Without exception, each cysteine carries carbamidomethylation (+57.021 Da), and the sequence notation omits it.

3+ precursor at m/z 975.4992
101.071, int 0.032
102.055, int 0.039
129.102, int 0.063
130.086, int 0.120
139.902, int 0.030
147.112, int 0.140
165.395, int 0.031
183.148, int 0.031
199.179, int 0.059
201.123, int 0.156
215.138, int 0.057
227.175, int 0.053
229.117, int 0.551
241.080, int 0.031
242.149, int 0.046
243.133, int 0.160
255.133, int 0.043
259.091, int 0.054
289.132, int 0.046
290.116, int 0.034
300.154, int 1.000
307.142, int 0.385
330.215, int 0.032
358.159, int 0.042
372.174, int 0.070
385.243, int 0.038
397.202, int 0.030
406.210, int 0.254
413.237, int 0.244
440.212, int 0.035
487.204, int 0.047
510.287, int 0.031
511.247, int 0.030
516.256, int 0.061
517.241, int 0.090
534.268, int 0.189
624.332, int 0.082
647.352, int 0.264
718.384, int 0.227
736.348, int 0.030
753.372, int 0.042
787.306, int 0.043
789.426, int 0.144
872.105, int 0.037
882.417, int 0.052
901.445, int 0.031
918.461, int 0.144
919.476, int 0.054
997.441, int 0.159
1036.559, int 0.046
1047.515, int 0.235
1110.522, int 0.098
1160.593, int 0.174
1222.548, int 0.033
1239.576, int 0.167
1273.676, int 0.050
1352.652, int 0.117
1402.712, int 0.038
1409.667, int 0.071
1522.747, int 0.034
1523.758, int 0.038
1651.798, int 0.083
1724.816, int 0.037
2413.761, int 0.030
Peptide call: DLALPIGNELEEDLEILEEAALQVCK [0.99]
Modified residues: only the fixed ones
Intensity explained: 84%
Bonds covered: 18 of 25
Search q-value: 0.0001
Protein match: E3 ubiquitin-protein ligase MYCBP2 (MYCBP2, O75592)
Taxon: Homo sapiens
Precursor neutral mass: 2923.476 Da
Order taken from the database: D1-L2, I6-L10, E11-D13
Fragment annotation: 147.112 is y1 | 307.142 is y2 | 406.210 is y3 | 534.268 is y4 | 647.352 is y5 | 718.384 is y6 | 789.426 is y7 | 918.461 is y8 | 1047.515 is y9 | 1160.593 is y10 | 1273.676 is y11 | 1402.712 is y12 | 229.117 is b2 | 300.154 is b3 | 413.237 is b4 | 510.287 is b5 | 1036.559 is b10 | 1409.667 is b13 | 1522.747 is b14 | 1651.798 is b15 | 129.102 is y1-18 | 130.086 is y1-17 | 289.132 is y2-18 | 290.116 is y2-17 | 516.256 is y4-18 | 517.241 is y4-17 | 901.445 is y8-17 | 201.123 is a2 | 385.243 is a4 | 199.179 is int. IL-28 | 215.138 is int. EL-28 | 227.175 is int. IL | 241.080 is int. EE-18 | 242.149 is int. LQ | 243.133 is int. EL | 259.091 is int. EE | 358.159 is int. EDL | 372.174 is int. ELE | 487.204 is int. LEED | 511.247 is int. PIGNE | 624.332 is int. PIGNEL | 101.071 is imm(Q) | 102.055 is imm(E) | 1523.758 is b14 13C

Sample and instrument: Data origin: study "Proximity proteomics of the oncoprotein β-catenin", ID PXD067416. The sample comes from Homo sapiens. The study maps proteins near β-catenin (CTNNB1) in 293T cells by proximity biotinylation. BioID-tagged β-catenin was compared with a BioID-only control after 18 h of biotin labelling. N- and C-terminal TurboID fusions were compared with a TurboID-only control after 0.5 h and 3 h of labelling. Experimental condition: strain: HEK293T; material: cells, streptavidin pull-down of biotinylated proteins; treatment: biotin; dose: 500 µM biotin; time: 0.5 h biotin labelling; medium: DMEM with 10% fetal bovine serum. Proteolytic enzyme: trypsin. Tandem mass spectra were obtained on LTQ Orbitrap Velos by means of HCD fragmentation.